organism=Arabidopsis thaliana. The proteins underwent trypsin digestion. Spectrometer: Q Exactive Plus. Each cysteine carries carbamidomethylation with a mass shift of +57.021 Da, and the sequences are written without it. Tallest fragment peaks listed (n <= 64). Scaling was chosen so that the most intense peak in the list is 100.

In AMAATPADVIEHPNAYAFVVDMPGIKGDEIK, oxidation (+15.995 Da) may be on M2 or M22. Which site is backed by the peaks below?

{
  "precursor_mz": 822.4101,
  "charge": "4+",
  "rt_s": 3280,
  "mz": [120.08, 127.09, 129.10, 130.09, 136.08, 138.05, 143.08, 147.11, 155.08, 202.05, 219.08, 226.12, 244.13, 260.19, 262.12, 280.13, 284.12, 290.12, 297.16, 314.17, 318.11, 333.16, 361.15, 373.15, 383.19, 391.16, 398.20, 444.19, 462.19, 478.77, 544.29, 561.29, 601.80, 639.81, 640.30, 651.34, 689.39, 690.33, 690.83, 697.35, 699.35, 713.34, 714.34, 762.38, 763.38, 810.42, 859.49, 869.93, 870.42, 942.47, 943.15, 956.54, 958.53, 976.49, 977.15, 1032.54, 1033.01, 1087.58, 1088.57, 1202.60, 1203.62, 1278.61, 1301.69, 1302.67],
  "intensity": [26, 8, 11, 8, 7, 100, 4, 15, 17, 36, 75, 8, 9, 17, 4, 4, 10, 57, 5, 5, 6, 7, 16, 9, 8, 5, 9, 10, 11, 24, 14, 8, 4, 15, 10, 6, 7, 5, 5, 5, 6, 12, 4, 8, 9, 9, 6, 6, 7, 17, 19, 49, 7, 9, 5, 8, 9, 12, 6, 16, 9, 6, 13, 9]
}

site: M2 | peptide: AM[+15.9949]AATPADVIEHPNAYAFVVDMPGIKGDEIK. ion(s): b2 at 219.08, b3 at 290.12 and y26³⁺ at 942.47 | fits: M2 | does not fit: M22.

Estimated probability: 99%
Assigned peaks: F immonium 120.08 | y1-H2O 129.10 | y1-NH3 130.09 | Y immonium 136.08 | int(AA) 143.08 | y1 147.11 | b2-CH4SO 155.08 | b2 219.08 | b3-CH4SO 226.12 | y4-NH3²⁺ 244.13 | y2 260.19 | a3 262.12 | int(PAD) 284.12 | b3 290.12 | b4-CH4SO 297.16 | int(VVD) 314.17 | a4 333.16 | b4 361.15 | int(PADV) 383.19 | b5-CH4SO 398.20 | b5-H2O 444.19 | b5 462.19 | y9²⁺ 478.77 | y10²⁺ 544.29 | y5 561.29 | y11²⁺ 601.80 | y12²⁺ 651.34 | y6 689.39 | y8 859.49 | b17²⁺ 870.42 | y26³⁺ 942.47 | y9 956.54 | y19²⁺ 1032.54 | y10 1087.58 | y11 1202.60 | y12 1301.69